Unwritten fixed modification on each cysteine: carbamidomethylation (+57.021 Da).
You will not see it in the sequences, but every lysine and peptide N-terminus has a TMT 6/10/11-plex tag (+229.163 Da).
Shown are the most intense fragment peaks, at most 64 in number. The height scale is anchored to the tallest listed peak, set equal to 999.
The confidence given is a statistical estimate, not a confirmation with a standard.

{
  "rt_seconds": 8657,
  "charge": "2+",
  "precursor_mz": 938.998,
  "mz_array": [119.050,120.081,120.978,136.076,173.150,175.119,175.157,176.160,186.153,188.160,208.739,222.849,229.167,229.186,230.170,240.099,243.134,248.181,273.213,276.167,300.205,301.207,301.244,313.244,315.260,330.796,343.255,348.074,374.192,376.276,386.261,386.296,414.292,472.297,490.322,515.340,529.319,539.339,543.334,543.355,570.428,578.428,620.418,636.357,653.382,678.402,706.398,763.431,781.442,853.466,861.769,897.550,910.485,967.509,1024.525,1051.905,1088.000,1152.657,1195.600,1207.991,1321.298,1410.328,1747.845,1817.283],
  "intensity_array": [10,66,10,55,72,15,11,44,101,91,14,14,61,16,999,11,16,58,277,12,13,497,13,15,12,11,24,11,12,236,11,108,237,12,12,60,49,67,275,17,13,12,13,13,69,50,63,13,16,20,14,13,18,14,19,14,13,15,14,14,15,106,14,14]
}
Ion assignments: 376.276 -> y1 +K; 539.339 -> y2 +Y; 653.382 -> y3 +N; 781.442 -> y4 +Q; 910.485 -> y5 +E; 1024.525 -> y6 +N; 301.207 -> b1 +A; 414.292 -> b2 +I; 543.334 -> b3 +E; 706.398 -> b4 +Y; 853.466 -> b5 +F; 967.509 -> b6 +N; 636.357 -> y3-NH3; 763.431 -> y4-H2O; 273.213 -> a1; 386.296 -> a2; 515.340 -> a3; 678.402 -> a4; 243.134 -> internal IE; 120.081 -> imm. F; 136.076 -> imm. Y; 230.170 -> tag ion
Shortlist:
  AIEYFNEQNYK: 99%
PTMs: only the fixed ones
Calculated mass: 1875.9773 Da
Matched intensity: 75%
Protein's organism: Emiliania huxleyi
Precursor neutral mass: 1875.981 Da

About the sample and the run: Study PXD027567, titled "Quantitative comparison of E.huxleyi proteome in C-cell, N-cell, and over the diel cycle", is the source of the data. The sample derives from Emiliania huxleyi. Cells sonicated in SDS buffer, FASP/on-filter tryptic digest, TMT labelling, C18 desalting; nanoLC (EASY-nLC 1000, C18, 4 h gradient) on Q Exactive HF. Proteolytic enzyme: trypsin. The instrument in this experiment was Q Exactive HF; ions were fragmented by HCD.